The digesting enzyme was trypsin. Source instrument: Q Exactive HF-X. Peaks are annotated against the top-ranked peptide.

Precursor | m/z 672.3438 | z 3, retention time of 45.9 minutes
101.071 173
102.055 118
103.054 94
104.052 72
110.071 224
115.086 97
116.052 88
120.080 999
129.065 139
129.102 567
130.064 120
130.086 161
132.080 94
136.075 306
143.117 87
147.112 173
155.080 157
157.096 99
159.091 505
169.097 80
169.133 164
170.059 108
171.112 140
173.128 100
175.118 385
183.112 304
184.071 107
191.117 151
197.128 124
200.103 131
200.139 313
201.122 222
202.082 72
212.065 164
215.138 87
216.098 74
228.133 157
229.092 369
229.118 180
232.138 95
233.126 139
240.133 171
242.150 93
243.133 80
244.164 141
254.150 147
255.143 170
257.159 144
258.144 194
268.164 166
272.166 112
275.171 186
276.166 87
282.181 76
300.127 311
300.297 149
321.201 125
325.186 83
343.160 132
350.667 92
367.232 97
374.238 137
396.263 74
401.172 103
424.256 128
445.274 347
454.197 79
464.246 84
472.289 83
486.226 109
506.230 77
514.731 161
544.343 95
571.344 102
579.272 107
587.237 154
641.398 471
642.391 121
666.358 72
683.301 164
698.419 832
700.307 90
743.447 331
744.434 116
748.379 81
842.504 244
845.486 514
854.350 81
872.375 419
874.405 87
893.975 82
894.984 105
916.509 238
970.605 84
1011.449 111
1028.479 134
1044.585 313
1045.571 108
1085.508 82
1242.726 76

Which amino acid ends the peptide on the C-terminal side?
K (lysine).

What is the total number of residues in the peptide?
Number of residues: 21.

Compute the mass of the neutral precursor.
2014.010 Da, found by subtracting 1.00728 from the m/z and multiplying the difference by 3.

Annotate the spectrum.
* 147.112 = y(1) +K
* 275.171 = y(2) +Q
* 374.238 = y(3) +V
* 445.274 = y(4) +A
* 544.343 = y(5) +V
* 641.398 = y(6) +P
* 321.201 = y(6)^2+
* 698.419 = y(7) +G
* 845.486 = y(8) +F
* 916.509 = y(9) +A
* 1044.585 = y(11) +GA
* 893.975 = y(19)^2+
* 229.092 = b(2) +NN
* 300.127 = b(3) +A
* 401.172 = b(4) +T
* 587.237 = b(6) +AD
* 872.375 = b(9) +IGD
* 1028.479 = b(11) +VG
* 129.102 = y(1)-H2O
* 130.086 = y(1)-NH3
* 257.159 = y(2)-H2O
* 258.144 = y(2)-NH3
* 212.065 = b(2)-NH3
* 454.197 = b(5)-H2O
* 683.301 = b(7)-NH3
* 854.350 = b(9)-H2O
* 1011.449 = b(11)-NH3
* 200.103 = internal GAA
* 228.133 = internal VGA
* 254.150 = internal GPV
* 268.164 = internal PVA
* 325.186 = internal GPVA
* 343.160 = internal DVGA
* 367.232 = internal PVAV
* 101.071 = imm Q
* 120.080 = imm F

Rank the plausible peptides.
NNATADIGDVGAAFGPVAVQK
ID confidence: 0.99

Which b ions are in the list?
b2, b3, b4, b6, b9 and b11.